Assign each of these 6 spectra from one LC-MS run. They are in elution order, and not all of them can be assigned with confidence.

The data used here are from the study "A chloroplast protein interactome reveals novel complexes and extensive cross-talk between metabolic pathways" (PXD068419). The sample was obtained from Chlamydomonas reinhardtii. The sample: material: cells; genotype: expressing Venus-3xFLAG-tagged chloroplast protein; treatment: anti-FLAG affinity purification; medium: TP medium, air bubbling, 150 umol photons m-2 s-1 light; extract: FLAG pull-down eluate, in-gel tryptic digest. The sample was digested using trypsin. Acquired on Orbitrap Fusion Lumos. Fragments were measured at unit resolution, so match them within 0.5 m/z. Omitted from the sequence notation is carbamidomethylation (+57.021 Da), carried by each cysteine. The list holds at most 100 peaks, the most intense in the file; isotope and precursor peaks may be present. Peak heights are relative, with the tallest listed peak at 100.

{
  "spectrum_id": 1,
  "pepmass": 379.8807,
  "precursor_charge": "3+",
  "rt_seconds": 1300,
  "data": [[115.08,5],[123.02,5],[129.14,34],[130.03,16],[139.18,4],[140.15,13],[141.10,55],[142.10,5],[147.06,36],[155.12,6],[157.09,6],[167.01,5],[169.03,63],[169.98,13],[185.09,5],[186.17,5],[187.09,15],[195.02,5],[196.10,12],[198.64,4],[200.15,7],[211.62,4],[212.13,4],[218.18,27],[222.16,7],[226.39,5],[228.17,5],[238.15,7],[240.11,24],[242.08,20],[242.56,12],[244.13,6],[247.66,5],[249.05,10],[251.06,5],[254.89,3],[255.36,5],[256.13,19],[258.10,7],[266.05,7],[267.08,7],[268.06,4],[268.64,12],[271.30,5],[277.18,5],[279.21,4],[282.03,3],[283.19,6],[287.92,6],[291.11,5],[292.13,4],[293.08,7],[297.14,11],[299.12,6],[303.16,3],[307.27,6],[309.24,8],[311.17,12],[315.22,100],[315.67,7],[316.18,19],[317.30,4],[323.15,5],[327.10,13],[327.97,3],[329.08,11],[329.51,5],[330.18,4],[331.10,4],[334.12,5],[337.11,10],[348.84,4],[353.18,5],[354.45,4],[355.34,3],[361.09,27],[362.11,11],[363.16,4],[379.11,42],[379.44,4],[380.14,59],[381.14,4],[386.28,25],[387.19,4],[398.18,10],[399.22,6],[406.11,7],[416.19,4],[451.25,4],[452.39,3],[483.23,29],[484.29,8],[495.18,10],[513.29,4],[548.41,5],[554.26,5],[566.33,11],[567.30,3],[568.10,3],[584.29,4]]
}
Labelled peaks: 147.06 = y1+ | 218.18 = y2+ | 315.22 = y3+ | 386.28 = y4+ | 483.23 = y5+ | 513.29 = b5+ | 584.29 = b6+ | 129.14 = y1-H2O+ | 240.11 = b2-H2O+ | 566.33 = b6-H2O+ | 387.19 = y4+ isotope | 484.29 = y5+ isotope
ID: EKSPAAAPAPAK - fairly confident, 95%
Taxon: Chlamydomonas reinhardtii

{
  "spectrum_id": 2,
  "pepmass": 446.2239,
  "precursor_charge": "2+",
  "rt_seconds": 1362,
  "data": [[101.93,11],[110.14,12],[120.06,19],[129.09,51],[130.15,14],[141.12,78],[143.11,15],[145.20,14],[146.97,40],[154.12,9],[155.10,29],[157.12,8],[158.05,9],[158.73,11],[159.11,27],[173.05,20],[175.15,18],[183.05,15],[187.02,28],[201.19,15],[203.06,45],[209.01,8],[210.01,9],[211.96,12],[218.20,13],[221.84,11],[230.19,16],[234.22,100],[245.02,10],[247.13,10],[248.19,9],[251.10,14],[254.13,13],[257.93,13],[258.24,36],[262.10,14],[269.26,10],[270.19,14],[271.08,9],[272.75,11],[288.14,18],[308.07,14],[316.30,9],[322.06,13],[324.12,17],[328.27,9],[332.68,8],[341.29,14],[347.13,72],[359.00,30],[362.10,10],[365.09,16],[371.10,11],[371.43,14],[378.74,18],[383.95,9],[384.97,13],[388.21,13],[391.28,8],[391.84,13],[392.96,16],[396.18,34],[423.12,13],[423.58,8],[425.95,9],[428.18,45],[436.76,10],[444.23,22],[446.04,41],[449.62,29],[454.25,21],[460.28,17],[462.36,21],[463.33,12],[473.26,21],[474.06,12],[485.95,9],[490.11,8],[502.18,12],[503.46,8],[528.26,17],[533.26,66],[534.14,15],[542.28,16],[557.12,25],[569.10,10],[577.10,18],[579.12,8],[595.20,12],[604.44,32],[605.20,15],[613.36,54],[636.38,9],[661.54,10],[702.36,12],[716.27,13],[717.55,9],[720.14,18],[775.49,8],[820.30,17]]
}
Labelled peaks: 146.97 = y1+ | 234.22 = y2+ | 347.13 = y3+ | 462.36 = y4+ | 533.26 = y5+ | 604.44 = y6+ | 820.30 = y8+ | 187.02 = b2+ | 288.14 = b3+ | 359.00 = b4+ | 129.09 = y1-H2O+ | 159.11 = a2+ | 534.14 = y5+ isotope
ID: ADTAADLSK - confident, 99%
Taxon: Chlamydomonas reinhardtii

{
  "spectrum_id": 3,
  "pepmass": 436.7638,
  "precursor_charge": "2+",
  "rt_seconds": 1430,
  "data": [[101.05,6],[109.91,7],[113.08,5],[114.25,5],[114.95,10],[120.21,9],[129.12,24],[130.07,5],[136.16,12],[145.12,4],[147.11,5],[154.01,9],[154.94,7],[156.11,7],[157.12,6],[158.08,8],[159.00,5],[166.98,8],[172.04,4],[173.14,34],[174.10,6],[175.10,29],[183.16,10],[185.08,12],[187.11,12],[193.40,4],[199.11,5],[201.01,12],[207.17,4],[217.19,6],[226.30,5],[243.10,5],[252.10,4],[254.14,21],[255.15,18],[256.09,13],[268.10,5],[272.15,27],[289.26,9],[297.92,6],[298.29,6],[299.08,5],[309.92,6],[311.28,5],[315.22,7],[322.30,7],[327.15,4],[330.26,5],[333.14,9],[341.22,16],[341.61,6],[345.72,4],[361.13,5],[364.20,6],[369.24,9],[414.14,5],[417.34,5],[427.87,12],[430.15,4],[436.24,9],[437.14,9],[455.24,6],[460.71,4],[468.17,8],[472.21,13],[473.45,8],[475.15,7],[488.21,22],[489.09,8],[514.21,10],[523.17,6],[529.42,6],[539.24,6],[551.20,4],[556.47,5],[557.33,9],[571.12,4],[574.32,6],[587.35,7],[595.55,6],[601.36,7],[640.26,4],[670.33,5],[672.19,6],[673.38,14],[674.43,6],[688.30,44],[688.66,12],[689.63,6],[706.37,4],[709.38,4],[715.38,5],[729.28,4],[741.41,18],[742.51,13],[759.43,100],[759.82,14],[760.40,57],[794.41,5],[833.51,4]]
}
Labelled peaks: none
ID: unassigned

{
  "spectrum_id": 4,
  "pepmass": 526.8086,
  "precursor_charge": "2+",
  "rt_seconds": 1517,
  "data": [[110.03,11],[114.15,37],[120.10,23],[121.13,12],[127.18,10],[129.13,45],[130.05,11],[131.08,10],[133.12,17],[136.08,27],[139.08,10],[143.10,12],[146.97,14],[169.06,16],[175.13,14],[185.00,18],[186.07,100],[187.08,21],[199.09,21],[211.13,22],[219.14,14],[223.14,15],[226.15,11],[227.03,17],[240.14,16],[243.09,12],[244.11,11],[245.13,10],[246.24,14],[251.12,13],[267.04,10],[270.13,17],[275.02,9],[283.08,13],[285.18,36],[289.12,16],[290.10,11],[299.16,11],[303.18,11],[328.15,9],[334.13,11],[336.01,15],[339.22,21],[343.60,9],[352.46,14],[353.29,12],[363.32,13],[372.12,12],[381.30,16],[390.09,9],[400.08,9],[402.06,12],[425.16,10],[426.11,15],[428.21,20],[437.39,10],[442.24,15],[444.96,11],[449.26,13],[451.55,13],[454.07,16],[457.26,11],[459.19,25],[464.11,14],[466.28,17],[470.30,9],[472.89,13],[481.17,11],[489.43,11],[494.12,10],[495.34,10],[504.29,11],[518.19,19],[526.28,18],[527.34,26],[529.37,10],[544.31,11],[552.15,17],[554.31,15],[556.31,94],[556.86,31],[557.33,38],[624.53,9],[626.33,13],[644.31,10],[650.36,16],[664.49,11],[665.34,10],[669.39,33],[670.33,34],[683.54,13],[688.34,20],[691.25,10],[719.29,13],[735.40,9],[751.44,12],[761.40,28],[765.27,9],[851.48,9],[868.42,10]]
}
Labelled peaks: 459.19 = y5+ | 556.31 = y6+ | 669.39 = y7+ | 186.07 = b2+ | 285.18 = b3+ | 129.13 = y1-H2O+ | 442.24 = y5-NH3+ | 751.44 = y8-NH3+ | 169.06 = b2-NH3+ | 761.40 = b8-NH3+
ID: ANVVLPPSAGK - confident, 98%
Taxon: Chlamydomonas reinhardtii

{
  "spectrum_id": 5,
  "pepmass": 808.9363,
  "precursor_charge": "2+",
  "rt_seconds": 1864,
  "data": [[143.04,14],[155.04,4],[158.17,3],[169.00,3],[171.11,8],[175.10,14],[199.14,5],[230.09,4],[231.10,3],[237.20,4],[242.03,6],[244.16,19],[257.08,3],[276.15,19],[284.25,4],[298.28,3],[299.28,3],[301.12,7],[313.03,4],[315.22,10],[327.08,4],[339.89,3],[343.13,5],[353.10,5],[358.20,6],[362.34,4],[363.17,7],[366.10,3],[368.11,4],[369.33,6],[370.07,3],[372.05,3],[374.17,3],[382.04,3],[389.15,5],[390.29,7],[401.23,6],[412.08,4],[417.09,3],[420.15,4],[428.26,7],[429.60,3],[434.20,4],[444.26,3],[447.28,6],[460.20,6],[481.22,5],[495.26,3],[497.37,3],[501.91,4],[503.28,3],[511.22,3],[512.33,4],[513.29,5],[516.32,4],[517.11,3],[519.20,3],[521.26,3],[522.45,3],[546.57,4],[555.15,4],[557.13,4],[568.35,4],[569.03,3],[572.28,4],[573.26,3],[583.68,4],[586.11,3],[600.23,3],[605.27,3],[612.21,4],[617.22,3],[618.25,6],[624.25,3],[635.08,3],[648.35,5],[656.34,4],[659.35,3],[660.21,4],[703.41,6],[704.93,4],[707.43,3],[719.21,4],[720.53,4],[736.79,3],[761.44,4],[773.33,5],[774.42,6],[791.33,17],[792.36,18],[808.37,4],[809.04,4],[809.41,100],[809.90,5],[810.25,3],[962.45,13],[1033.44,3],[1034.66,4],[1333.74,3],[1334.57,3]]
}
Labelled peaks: 244.16 = y2+ | 315.22 = y3+ | 428.26 = y4+ | 703.41 = y6+ | 962.45 = y9+ | 1333.74 = y14+ | 171.11 = b2+ | 284.25 = b3+ | 513.29 = b6+ | 495.26 = b6-H2O+ | 143.04 = a2+ | 1334.57 = y14+ isotope
ID: GLLGGDAATGTFQLAPK - fairly confident, 90%
Taxon: Chlamydomonas reinhardtii

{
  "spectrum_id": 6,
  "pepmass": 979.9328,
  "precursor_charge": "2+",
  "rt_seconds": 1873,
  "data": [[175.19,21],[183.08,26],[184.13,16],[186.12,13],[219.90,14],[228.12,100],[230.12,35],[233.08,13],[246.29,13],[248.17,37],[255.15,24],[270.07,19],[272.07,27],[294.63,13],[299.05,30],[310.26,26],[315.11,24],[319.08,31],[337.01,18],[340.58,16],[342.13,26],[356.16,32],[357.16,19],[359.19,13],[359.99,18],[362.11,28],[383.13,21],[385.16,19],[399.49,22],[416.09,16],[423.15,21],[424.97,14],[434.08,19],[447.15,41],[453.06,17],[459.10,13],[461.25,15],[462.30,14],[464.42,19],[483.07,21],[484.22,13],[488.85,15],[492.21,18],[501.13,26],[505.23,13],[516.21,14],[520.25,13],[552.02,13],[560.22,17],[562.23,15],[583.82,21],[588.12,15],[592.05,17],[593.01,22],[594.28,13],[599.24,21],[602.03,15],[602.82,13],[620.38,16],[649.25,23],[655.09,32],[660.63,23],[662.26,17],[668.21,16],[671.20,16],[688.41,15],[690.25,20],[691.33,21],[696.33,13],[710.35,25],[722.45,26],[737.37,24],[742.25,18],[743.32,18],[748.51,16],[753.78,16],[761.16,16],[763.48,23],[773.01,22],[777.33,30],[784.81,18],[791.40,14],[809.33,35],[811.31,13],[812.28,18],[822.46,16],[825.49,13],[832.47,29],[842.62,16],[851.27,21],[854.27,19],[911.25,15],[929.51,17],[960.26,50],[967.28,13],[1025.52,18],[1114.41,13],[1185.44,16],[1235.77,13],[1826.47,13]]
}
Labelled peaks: none
ID: not identified